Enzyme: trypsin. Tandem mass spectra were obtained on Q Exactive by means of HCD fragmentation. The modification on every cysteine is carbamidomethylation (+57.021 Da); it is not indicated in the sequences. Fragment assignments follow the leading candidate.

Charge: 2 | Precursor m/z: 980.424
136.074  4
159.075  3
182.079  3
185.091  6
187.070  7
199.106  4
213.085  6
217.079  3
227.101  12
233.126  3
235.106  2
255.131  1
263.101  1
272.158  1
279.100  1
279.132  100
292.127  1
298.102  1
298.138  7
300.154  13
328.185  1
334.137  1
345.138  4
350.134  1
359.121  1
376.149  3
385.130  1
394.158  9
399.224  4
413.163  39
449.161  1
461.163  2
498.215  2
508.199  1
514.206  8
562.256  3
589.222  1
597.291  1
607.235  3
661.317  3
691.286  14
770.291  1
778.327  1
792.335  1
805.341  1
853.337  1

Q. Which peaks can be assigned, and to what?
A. y(1) +Y = 182.079 | y(2) +P = 279.132 | y(3) +D = 394.158 | y(6) +PEA = 691.286 | y(7) +T = 792.335 | b(2) +DA = 187.070 | b(3) +L = 300.154 | b(4) +V = 399.224 | b(6) +DF = 661.317 | y(3)-H2O = 376.149 | a(2) = 159.075 | a(3) = 272.158 | internal DP-CO = 185.091 | internal TP = 199.106 | internal DP = 213.085 | internal SE = 217.079 | internal PE = 227.101 | internal FS = 235.106 | internal DF = 263.101 | internal QY = 292.127 | internal PEA = 298.138 | internal LVD = 328.185 | internal SEQ = 345.138 | internal DFS = 350.134 | internal PEAD = 413.163 | internal SEQY = 508.199 | imm. Y = 136.074

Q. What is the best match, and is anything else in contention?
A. DALVDFSEQYTPEADPY
How sure: near certain